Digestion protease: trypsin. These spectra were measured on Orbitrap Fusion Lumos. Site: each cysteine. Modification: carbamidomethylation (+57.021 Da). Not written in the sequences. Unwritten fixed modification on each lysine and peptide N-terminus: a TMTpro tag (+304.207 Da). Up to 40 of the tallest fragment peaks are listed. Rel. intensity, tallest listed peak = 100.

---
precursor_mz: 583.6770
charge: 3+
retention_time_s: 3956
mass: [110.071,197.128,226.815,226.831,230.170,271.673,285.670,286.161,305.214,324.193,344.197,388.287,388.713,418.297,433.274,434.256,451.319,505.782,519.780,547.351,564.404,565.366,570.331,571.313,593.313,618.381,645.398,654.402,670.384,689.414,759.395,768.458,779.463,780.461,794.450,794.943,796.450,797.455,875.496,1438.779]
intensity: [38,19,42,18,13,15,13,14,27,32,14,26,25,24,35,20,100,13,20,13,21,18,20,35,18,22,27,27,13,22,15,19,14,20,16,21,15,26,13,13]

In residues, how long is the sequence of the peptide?
It has 9 residues.

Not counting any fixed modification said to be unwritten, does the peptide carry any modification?
Modifications to report: none.

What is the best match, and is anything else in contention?
* RADEVYFLK (secure, 99%)

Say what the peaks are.
y1: 451.319
y2: 564.404
b3^2: 324.193
b4^2: 388.713
b5: 875.496
b6^2: 519.780
b7^2: 593.313
b4-NH3: 759.395
whole tag: 305.214